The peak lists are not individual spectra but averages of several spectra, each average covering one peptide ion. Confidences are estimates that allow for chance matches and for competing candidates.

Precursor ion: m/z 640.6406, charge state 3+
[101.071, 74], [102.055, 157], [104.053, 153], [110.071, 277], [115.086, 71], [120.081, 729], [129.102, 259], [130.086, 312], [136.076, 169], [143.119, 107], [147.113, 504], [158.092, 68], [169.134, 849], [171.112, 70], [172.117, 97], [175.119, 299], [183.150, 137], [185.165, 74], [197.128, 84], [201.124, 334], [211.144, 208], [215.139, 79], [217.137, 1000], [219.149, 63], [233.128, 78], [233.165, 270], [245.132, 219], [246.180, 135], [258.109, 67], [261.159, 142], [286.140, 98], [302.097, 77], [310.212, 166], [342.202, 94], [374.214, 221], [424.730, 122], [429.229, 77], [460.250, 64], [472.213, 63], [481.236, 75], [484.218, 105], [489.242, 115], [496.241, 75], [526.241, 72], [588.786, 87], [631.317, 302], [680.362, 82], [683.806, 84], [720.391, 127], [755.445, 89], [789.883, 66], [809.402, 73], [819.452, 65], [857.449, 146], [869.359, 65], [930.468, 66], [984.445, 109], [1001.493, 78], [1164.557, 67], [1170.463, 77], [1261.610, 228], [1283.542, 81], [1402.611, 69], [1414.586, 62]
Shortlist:
1. IMLDGEPYAVEASEFVK plus a sodium ion in place of a proton (+21.982 Da), site not determined (prob. 0.99)
Source protein: Elongation factor P (efp, P0A6N4)
Fragment matches: 147.113 is y1; 246.180 is y2; 197.128 is y3²⁺; 1001.493 is y9; 1164.557 is y10; 1261.610 is y11; 245.132 is b2; 129.102 is y1-H2O; 130.086 is y1-NH3; 217.137 is a2; 286.140 is LDG internal; 302.097 is DGE internal; 631.317 is PYAVEA internal; 102.055 is Imm-E; 104.053 is Imm-M; 120.081 is Imm-F; 136.076 is Imm-Y

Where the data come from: The biological source of the sample is Escherichia coli. Fragmentation technique: HCD.